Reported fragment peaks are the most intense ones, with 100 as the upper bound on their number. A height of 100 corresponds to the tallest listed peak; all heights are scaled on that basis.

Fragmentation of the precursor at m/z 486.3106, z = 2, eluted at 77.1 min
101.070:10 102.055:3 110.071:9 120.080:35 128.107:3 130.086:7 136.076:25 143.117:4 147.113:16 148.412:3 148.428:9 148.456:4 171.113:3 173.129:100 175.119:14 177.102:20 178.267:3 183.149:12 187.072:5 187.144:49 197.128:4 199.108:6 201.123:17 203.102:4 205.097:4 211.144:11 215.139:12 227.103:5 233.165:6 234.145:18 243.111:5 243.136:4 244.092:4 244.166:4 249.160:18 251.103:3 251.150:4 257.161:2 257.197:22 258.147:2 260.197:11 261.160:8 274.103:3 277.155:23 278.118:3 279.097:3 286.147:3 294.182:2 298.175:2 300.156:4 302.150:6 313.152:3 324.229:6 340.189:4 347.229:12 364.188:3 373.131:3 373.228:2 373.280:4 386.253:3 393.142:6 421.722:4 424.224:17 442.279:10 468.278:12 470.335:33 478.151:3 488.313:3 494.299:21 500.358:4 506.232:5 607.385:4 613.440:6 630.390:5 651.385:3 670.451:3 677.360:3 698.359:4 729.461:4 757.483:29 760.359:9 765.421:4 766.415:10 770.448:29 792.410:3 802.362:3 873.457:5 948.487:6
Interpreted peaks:
| m/z | ion |
|---|---|
| 130.086 | y1-NH3 |
| 147.113 | y1 |
| 187.144 | a2 |
| 197.128 | b2-H2O |
| 215.139 | b2 |
| 260.197 | y2 |
| 373.280 | y3 |
| 470.335 | y4 |
| 670.451 | y6 |
| 757.483 | y7 |
Top hit: TLSSIPLLK (secure)
Modified residues: none | Molecular formula: C45H82N10O13 | Monoisotopic mass: 970.6063 Da | Precursor error: +0.4 ppm | Intensity explained: 20% | Backbone bonds with an ion: 6 of 8 | Neutral mass: 970.607 Da | Stretches of unproven order: T1-L2, S4-I5

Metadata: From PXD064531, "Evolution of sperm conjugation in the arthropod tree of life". Recorded for this sample: organism: Lepyronia quadrangularis; material: spermatostyles (pooled from several males); extract: SDS-PAGE gel slice, in-gel tryptic digest; fraction: gel slice 3. Digestion of the proteins employed trypsin. MS used: Orbitrap Fusion Lumos.